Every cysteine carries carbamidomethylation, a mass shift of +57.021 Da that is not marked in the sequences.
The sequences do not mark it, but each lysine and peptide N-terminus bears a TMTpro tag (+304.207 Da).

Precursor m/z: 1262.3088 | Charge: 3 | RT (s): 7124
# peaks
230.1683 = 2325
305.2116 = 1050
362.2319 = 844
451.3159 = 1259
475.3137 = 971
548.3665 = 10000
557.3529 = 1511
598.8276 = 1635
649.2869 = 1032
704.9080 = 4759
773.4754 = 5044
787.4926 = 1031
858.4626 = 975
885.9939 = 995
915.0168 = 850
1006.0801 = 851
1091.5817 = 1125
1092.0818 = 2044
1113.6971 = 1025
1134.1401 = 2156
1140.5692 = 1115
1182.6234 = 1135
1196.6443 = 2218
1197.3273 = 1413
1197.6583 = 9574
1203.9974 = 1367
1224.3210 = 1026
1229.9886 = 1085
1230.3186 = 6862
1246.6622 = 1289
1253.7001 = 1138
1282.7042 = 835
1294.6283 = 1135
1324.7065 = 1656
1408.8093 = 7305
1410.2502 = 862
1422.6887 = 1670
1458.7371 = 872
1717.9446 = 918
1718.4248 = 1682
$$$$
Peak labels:
451.3159 → y1 +K
548.3665 → y2 +P
773.4754 → y4 +PQ
1294.6283 → y9
1422.6887 → y11 +GA
362.2319 → b1 +G
475.3137 → b2 +L
787.4926 → b5 +LAQ
1113.6971 → b8 +GLR
557.3529 → b8^2+
1196.6443 → y9-H3PO4
598.8276 → y9-H3PO4^2+
1324.7065 → y11-H3PO4
1408.8093 → b11-H3PO4
704.9080 → b11-H3PO4^2+
885.9939 → b15-H3PO4^2+
305.2116 → tag ion
ID: GLLAQGLRPES[+79.9663]PPPAGPLLNGAPAGES[+79.9663]PQPK - 90%
Modifications: phosphorylation on S11 and phosphorylation on S27; Calculated monoisotopic mass: 3783.9611 Da; Error: -14.9 ppm; Share of listed intensity explained: 51%; Backbone bonds with an ion: 9 of 30; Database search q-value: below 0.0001; Protein match: Protein Niban 2 (NIBAN2, Q96TA1); Position in protein: 655-685; Organism: Homo sapiens; Observed mass: 3783.905 Da

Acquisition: The study's record names Homo sapiens and Bos taurus. Tryptic digests labelled with TMTpro, quenched/treated with Tris, hydroxylamine or methylamine (or methanol, ammonium hydroxide for protein mix, 3 h); channels pooled and phosphopeptides enriched with magnetic Zr IMAC beads; LC-MS/MS on Orbitrap Ascend. Recorded for this sample: strain: Expi293; material: cell line tryptic peptides; treatment: pooled quench conditions; extract: phosphopeptide enriched (Zr IMAC); pooled channels: Tris, hydroxylamine, methylamine quench. Proteins were digested with trypsin. Fragmentation was carried out by HCD, with Orbitrap Ascend as the instrument.